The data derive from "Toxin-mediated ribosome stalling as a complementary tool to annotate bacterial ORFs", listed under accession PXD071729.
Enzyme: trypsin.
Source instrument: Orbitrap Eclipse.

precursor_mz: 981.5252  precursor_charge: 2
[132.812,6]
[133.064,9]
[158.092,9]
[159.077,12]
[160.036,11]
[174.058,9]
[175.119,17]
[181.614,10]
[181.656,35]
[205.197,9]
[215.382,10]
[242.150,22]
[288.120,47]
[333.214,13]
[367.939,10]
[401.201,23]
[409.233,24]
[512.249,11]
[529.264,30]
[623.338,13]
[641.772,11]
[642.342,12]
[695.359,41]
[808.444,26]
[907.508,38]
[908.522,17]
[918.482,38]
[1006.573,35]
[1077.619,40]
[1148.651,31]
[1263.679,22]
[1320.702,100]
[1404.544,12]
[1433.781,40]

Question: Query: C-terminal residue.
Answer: Arginine [R].

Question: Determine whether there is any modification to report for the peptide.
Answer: No, there is none to report.

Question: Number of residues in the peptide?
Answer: A total of 20 residues.

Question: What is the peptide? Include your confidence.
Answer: TGELQIGDAAVVIGASAPHR
P(correct): 0.99
Competing matches: none

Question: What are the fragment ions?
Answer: 1320.702 is y14, 288.120 is b3, 695.359 is y7, 1077.619 is y11, 1433.781 is y15, 907.508 is y9, 1006.573 is y10, 1148.651 is y12, 529.264 is b5, 808.444 is y8, 409.233 is y3, 401.201 is b4, 242.150 is internal LQ, 1263.679 is y13, 175.119 is y1, 623.338 is y13-H2O^2, 642.342 is b6, 159.077 is b2, 158.092 is y1-NH3

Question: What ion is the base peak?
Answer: Assignment for m/z 1320.702: y14, i.e. the last 14 residues (GDAAVVIGASAPHR), charge 1+.

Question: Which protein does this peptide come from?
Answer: Molybdopterin synthase catalytic subunit 1 (moaE1, P9WJR3), residues 91 to 110.

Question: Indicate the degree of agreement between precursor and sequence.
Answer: Theoretical m/z = 981.5238, thus error = +1.4 ppm.

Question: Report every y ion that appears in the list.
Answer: y1, y3, y7, y8, y9, y10, y11, y12, y13, y14 and y15.